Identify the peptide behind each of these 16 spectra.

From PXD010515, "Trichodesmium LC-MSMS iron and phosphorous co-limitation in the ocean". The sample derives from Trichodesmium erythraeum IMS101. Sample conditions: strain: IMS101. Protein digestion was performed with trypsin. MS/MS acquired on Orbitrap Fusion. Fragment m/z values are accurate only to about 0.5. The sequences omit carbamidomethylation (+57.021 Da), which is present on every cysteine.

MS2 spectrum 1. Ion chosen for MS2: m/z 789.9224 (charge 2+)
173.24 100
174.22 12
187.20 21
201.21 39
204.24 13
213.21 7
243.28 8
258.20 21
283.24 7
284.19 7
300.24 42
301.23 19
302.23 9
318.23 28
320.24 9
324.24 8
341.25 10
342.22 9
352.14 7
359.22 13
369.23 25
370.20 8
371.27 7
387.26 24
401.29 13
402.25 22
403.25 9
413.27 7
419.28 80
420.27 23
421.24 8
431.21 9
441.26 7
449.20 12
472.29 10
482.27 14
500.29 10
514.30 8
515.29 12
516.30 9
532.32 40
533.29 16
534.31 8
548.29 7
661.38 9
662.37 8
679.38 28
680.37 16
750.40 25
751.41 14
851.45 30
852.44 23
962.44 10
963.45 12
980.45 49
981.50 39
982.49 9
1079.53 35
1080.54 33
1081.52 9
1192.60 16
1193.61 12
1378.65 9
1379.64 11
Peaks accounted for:
204.24 → y2 +GK
318.23 → y3 +N
419.28 → y4 +T
532.32 → y5 +I
679.38 → y6 +F
750.40 → y7 +A
851.45 → y8 +T
980.45 → y9 +E
1079.53 → y10 +V
1192.60 → y11 +L
1378.65 → y13 +GE
201.21 → b2 +SI
258.20 → b3 +G
387.26 → b4 +E
500.29 → b5 +L
187.20 → y2-NH3
300.24 → y3-H2O
401.29 → y4-H2O
402.25 → y4-NH3
514.30 → y5-H2O
515.29 → y5-NH3
963.45 → y9-NH3
369.23 → b4-H2O
482.27 → b5-H2O
173.24 → a2
359.22 → a4
472.29 → a5
661.38 → y6-H2O or y12(2+)
370.20 → b4-H2O M+1
420.27 → y4 M+1
533.29 → y5 M+1
680.37 → y6 M+1
751.41 → y7 M+1
981.50 → y9 M+1
1193.61 → y11 M+1
Candidates:
#1 SIGELVETAFITNGK (0.99)

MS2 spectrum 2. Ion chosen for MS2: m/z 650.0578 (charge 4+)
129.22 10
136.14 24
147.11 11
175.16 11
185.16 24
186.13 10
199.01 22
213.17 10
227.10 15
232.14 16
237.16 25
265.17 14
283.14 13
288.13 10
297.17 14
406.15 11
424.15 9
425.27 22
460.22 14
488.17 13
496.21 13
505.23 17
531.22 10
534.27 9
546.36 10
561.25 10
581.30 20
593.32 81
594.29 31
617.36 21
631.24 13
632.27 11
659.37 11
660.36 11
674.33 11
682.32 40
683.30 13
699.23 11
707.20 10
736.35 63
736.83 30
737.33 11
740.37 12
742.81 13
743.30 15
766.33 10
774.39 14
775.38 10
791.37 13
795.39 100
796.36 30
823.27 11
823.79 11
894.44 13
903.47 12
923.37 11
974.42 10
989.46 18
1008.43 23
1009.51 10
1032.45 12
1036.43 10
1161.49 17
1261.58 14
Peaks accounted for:
175.16 → y1 +R
288.13 → y2 +I
425.27 → y3 +H
593.32 → y5 +PA
740.37 → y6 +M(ox)
534.27 → y9(2+) +PDD
213.17 → b2 +LV
1032.45 → b9-NH3
185.16 → a2
496.21 → y4 or b5
136.14 → Y immonium
594.29 → y5 M+1
Candidates:
#1 LVPEGNYYIHSAEGPDDM(ox)PAHIR (0.90)

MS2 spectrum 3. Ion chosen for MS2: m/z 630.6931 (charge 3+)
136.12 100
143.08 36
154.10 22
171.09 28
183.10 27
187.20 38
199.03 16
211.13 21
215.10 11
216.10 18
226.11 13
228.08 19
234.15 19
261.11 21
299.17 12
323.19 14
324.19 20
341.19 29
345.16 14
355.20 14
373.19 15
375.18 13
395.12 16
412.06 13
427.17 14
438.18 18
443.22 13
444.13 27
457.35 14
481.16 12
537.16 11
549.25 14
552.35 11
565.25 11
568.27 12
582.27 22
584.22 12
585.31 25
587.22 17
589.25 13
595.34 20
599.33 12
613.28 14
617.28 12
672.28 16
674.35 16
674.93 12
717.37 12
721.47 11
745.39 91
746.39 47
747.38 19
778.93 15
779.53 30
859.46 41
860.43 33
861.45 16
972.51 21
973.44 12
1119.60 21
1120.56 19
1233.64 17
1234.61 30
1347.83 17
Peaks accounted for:
345.16 → y3 +PTK
745.39 → y6 +PFR
859.46 → y7 +N
972.51 → y8 +L
1119.60 → y9 +F
1233.64 → y10 +N
617.28 → y10(2+)
412.06 → y10(3+)
674.35 → y11(2+) +L
778.93 → y13(2+) +PL
171.09 → b2 +GI
143.08 → a2
136.12 → Y immonium
746.39 → y6 M+1
973.44 → y8 M+1
1120.56 → y9 M+1
Candidates:
#1 GIYPLLNFLNPFRPTK (0.99)

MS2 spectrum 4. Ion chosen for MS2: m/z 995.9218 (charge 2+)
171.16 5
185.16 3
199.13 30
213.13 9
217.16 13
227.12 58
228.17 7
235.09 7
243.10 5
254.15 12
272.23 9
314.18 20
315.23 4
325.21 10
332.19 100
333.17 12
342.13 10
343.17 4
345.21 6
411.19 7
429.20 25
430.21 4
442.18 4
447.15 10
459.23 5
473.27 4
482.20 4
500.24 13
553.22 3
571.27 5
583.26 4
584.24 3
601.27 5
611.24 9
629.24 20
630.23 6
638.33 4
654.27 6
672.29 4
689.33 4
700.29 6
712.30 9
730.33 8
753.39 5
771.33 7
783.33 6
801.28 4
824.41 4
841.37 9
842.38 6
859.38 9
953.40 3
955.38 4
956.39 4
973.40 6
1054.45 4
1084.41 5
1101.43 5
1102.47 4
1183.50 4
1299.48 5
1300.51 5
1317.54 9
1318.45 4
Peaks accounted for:
235.09 → y2 +ES
332.19 → y3 +P
447.15 → y4 +D
171.16 → b2 +VA
272.23 → b3 +T
343.17 → b4 +A
771.33 → b8
842.38 → b9 +A
217.16 → y2-H2O
314.18 → y3-H2O
429.20 → y4-H2O
1317.54 → y12-H2O
254.15 → b3-H2O
325.21 → b4-H2O
638.33 → b7-H2O
753.39 → b8-H2O
824.41 → b9-H2O
953.40 → b10-H2O
1054.45 → b11-H2O
1183.50 → b12-H2O
430.21 → y4-H2O M+1
Candidates:
#1 VATAPDTDAETENQTDPES (0.90)

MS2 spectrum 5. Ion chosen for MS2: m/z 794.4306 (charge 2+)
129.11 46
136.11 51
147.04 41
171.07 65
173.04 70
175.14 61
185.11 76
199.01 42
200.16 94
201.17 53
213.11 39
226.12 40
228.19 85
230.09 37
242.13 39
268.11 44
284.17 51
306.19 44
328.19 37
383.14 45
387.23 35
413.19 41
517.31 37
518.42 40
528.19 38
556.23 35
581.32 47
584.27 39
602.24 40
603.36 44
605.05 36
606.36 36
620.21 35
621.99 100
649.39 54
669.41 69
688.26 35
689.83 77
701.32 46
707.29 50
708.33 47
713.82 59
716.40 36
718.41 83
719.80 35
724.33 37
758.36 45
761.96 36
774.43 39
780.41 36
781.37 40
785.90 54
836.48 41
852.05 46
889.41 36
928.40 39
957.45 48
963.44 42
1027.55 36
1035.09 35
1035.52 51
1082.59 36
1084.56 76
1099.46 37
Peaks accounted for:
147.04 → y1 +K
774.43 → y6
1035.52 → y8 +FN
518.42 → y8(2+)
173.04 → b2 +TA
129.11 → y1-H2O
Candidates:
#1 TALGPLFNHEFTLK (0.90)

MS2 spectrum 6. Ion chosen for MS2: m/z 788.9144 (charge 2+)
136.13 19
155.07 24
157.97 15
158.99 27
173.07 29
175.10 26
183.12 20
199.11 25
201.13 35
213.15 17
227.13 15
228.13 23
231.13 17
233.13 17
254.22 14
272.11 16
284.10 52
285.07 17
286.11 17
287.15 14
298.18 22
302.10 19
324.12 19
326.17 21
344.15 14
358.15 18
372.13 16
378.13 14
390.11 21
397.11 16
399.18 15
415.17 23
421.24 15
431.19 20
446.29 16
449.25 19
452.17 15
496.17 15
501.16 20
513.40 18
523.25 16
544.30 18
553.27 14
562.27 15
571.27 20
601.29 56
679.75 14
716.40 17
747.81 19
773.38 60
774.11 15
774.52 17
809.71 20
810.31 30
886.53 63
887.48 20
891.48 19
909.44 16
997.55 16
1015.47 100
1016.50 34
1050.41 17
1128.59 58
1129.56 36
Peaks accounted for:
175.10 → y1 +R
601.29 → y5
716.40 → y6 +D
773.38 → y7 +G
886.53 → y8 +I
1015.47 → y9 +E
1128.59 → y10 +I
173.07 → b2 +AT
302.10 → b3 +E
449.25 → b4 +F
562.27 → b5 +I
286.11 → y2-H2O
358.15 → y3-NH3
155.07 → b2-H2O
284.10 → b3-H2O
431.19 → b4-H2O
544.30 → b5-H2O
421.24 → a4
887.48 → y8 M+1
1016.50 → y9 M+1
1129.56 → y10 M+1
Candidates:
#1 ATEFIEIGDIIAER (0.99)

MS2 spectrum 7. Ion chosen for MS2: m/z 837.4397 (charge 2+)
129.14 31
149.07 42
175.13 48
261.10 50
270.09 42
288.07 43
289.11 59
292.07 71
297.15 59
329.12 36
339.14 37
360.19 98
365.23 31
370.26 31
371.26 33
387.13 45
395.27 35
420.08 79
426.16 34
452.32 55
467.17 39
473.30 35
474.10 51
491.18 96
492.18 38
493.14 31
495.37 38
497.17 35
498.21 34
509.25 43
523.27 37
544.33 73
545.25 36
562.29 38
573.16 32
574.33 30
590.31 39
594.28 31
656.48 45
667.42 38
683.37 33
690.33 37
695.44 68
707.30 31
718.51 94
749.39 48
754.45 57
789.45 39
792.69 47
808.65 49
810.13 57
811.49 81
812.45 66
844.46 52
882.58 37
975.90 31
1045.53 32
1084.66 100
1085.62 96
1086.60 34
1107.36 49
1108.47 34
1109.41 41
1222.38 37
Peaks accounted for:
261.10 → y2 +NK
360.19 → y3 +V
473.30 → y4 +I
544.33 → y5 +A
754.45 → y7 +PI
811.49 → y8 +G
882.58 → y9 +A
1084.66 → y11 +TT
292.07 → b2 +MC
420.08 → b3 +Q
491.18 → b4 +A
590.31 → b5 +V
129.14 → y1-H2O
474.10 → b4-NH3
573.16 → b5-NH3
492.18 → b4 M+1
Candidates:
#1 MCQAVTTAGPIAIVNK (0.99)

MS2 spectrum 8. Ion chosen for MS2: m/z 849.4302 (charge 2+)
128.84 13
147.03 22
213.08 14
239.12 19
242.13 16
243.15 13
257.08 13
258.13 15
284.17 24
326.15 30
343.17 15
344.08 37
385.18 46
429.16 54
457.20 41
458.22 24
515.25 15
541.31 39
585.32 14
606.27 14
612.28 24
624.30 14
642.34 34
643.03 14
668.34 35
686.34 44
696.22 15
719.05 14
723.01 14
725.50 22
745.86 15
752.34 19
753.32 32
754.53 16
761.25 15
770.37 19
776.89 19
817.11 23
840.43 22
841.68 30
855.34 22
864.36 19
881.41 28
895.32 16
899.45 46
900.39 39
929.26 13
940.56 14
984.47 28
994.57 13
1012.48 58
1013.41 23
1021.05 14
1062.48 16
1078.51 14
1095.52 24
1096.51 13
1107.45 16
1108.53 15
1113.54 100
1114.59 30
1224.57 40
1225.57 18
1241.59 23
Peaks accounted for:
147.03 → y1 +K
284.17 → y2 +H
385.18 → y3 +T
541.31 → y5 +GV
642.34 → y6 +T
770.37 → y7 +Q
899.45 → y8 +E
1012.48 → y9 +L
1113.54 → y10 +T
1241.59 → y11 +Q
213.08 → b2 +(pyro)-QT
344.08 → b3 +M
457.20 → b4 +I
585.32 → b5 +Q
686.34 → b6 +T
624.30 → y6-H2O
752.34 → y7-H2O
753.32 → y7-NH3
881.41 → y8-H2O
1095.52 → y10-H2O
1224.57 → y11-NH3
326.15 → b3-H2O
668.34 → b6-H2O
429.16 → a4
840.43 → prec-H2O(2+)
1013.41 → y9 M+1
1114.59 → y10 M+1
1225.57 → y11-NH3 M+1
Candidates:
#1 (pyro)-QTMIQTLEQTGVTHK (0.99)

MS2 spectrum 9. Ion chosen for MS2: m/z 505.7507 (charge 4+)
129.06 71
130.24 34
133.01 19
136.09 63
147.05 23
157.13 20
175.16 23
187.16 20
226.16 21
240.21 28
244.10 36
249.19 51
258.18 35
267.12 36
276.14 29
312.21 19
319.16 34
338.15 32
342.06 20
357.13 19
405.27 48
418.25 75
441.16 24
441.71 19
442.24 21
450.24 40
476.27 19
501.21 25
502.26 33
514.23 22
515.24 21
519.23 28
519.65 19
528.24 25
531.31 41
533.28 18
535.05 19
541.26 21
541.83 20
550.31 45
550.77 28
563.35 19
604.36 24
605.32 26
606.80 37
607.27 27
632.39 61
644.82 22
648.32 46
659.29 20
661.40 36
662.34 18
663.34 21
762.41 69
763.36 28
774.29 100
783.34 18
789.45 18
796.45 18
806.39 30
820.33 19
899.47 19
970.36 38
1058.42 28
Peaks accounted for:
147.05 → y1 +K
276.14 → y2 +E
476.27 → y4 +SI
604.36 → y5 +Q
661.40 → y6 +G
762.41 → y7 +T
899.47 → y8 +H
450.24 → y8(2+)
550.31 → y10(2+) +AE
606.80 → y11(2+) +L
405.27 → b3 +KYL
519.23 → b4 +N
648.32 → b5 +E
129.06 → y1-H2O
541.26 → y10-H2O(2+)
502.26 → b4-NH3
136.09 → Y immonium
662.34 → y6 M+1
763.36 → y7 M+1
Candidates:
#1 KYLNECLAEHTGQSIEK (0.99)

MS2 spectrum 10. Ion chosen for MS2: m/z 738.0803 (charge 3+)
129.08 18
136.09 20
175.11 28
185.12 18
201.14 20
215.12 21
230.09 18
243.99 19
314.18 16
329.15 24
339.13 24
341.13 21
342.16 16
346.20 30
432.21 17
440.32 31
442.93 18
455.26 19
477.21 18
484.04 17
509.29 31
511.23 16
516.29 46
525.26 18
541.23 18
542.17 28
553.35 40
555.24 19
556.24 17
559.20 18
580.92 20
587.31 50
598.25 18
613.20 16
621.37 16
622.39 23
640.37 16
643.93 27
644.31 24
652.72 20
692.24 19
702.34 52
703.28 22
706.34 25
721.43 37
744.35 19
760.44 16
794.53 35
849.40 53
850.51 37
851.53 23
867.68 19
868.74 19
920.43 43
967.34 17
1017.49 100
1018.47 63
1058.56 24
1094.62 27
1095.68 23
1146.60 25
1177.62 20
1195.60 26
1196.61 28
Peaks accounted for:
346.20 → y3 +QAK
230.09 → y4(2+) +I
516.29 → y5 +G
587.31 → y6 +A
702.34 → y7 +D
849.40 → y8 +F
920.43 → y9 +A
1017.49 → y10 +P
509.29 → y10(2+)
341.13 → b3 +KLV
440.32 → b4 +V
553.35 → b5 +I
640.37 → b6 +S
1094.62 → b10
1195.60 → b11 +T
598.25 → b11(2+)
129.08 → y1-H2O
329.15 → y3-NH3
622.39 → b6-H2O
1177.62 → b11-H2O
703.28 → y7 M+1
1018.47 → y10 M+1
1095.68 → b10 M+1
Candidates:
#1 KLVVISPIEDTPAFDAGIQAK (0.99)

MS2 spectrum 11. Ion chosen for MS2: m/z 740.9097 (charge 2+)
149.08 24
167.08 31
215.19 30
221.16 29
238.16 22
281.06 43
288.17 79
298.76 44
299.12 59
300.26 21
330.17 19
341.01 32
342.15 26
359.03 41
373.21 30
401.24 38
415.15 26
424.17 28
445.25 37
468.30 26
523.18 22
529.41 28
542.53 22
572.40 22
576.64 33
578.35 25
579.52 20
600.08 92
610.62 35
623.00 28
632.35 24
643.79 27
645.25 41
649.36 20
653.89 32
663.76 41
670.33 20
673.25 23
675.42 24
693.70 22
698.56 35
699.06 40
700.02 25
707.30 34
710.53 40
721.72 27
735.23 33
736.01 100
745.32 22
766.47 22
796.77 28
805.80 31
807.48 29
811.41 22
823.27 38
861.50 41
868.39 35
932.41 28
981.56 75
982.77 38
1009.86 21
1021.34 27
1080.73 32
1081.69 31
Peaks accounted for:
445.25 → y4
981.56 → y9
1080.73 → y10 +V
288.17 → b3 +TGE
401.24 → b4 +I
Candidates:
#1 TGEIVTQGHIQAVK (0.90)

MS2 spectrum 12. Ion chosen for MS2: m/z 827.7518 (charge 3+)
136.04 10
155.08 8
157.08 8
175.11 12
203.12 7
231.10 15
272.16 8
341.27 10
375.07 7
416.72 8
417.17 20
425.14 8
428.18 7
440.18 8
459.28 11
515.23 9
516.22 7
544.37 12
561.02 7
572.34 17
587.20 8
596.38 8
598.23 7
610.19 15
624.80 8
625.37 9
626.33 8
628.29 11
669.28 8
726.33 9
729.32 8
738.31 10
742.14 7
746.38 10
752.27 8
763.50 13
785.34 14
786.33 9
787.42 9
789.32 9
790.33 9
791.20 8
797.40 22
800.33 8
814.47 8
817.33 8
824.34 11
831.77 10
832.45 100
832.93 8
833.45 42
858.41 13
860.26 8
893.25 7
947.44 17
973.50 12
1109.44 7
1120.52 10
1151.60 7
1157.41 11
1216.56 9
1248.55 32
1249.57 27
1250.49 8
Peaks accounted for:
175.11 → y1 +R
459.28 → y4 +GNI
572.34 → y5 +I
832.45 → y7 +PY
416.72 → y7(2+)
947.44 → y8 +D
1151.60 → y10 +GF
1248.55 → y11 +P
624.80 → y11(2+)
231.10 → b2 +TE
973.50 → b9
1120.52 → b10 +F
157.08 → y1-H2O
814.47 → y7-H2O
729.32 → b7-NH3
1216.56 → b11-NH3
203.12 → a2
136.04 → Y immonium
1249.57 → y11 M+1
Candidates:
#1 TETDNGKINFIPGFDPYIGNIR (0.99)

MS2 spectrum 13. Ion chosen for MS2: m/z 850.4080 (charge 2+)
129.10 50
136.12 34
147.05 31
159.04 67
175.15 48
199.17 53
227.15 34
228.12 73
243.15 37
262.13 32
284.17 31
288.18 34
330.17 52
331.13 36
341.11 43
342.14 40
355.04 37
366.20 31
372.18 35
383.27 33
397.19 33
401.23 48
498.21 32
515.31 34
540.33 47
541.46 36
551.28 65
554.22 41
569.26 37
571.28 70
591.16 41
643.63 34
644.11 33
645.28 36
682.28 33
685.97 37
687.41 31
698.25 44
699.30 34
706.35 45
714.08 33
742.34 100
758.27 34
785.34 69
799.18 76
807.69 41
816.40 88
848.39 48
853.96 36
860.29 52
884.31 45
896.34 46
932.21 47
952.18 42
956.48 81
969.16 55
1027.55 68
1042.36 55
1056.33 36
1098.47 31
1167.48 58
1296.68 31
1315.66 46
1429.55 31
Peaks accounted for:
147.05 → y1 +K
551.28 → y4 +WFA
698.25 → y5 +F
785.34 → y6 +S
1042.36 → y8 +EQ
129.10 → y1-H2O
341.11 → b4-H2O
Candidates:
#1 SALSANNEQSFWFAK (0.90)

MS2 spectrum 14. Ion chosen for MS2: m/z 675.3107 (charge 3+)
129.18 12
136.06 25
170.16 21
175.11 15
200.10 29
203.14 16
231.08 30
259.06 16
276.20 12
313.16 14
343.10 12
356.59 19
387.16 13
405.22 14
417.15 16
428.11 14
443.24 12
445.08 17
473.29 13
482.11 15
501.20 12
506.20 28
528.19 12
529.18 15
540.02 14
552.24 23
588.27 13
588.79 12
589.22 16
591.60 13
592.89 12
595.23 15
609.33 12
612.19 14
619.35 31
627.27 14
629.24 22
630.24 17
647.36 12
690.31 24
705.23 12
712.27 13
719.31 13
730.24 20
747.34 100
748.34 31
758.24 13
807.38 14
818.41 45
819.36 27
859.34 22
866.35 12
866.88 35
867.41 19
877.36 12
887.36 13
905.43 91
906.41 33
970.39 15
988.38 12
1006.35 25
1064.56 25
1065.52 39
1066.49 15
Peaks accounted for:
276.20 → y2 +EK
405.22 → y3 +E
506.20 → y4 +T
619.35 → y5 +L
690.31 → y6 +A
747.34 → y7 +G
818.41 → y8 +A
905.43 → y9 +S
231.08 → b2 +TE
417.15 → b4 +AD
647.36 → b6 +ET
877.36 → b8 +TE
1006.35 → b9 +E
259.06 → y2-NH3
387.16 → y3-H2O
528.19 → b5-H2O
629.24 → b6-H2O
859.34 → b8-H2O
988.38 → b9-H2O
203.14 → a2 or y3(2+)
730.24 → b7-H2O or y7-NH3
819.36 → y8 M+1
906.41 → y9 M+1
Candidates:
#1 TEADETTEEISAGALTEEK (0.99)

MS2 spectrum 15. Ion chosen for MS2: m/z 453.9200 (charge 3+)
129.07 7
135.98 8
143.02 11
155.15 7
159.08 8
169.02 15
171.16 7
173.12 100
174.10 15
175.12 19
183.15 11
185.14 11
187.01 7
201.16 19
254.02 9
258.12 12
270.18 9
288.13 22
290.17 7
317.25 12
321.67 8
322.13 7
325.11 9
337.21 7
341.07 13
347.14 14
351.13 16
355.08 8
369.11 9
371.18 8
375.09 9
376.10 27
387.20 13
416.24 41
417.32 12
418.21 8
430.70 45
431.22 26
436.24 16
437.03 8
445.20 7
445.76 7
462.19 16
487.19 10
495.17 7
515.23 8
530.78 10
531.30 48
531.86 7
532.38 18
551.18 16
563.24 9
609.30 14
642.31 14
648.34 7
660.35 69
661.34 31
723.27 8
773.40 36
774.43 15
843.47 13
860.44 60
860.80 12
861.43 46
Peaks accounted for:
175.12 → y1 +R
288.13 → y2 +L
416.24 → y3 +K
531.30 → y4 +D
660.35 → y5 +E
773.40 → y6 +L
860.44 → y7 +S
430.70 → y7(2+)
487.19 → y8(2+) +L
530.78 → y9(2+) +S
187.01 → b2 +EG
351.13 → b7(2+)
270.18 → y2-H2O
642.31 → y5-H2O
169.02 → b2-H2O
369.11 → b4-H2O
159.08 → a2
387.20 → b4 or y6(2+)
417.32 → y3 M+1
661.34 → y5 M+1
774.43 → y6 M+1
Candidates:
#1 EGLSLSLEDKLR (0.99)

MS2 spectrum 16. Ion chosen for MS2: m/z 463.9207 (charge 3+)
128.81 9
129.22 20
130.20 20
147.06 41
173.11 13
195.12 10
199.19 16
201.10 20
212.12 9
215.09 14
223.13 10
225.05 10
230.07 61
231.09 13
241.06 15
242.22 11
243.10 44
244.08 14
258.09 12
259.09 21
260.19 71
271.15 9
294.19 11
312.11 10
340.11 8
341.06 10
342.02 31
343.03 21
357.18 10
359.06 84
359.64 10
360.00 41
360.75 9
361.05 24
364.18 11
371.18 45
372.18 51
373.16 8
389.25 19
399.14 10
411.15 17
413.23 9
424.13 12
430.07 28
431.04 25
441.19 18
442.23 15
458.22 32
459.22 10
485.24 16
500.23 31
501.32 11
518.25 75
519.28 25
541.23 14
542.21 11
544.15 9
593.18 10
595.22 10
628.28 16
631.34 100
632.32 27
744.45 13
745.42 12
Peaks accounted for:
147.06 → y1 +K
260.19 → y2 +L
389.25 → y3 +E
518.25 → y4 +E
631.34 → y5 +L
744.45 → y6 +L
230.07 → b2 +TQ
359.06 → b3 +E
243.10 → y2-NH3
212.12 → b2-H2O
441.19 → b4-NH3
541.23 → b5-H2O
628.28 → b6-H2O
371.18 → b7-H2O(2+) or y3-H2O
519.28 → y4 M+1
632.32 → y5 M+1
Candidates:
#1 TQEVTSLLEELK (0.99)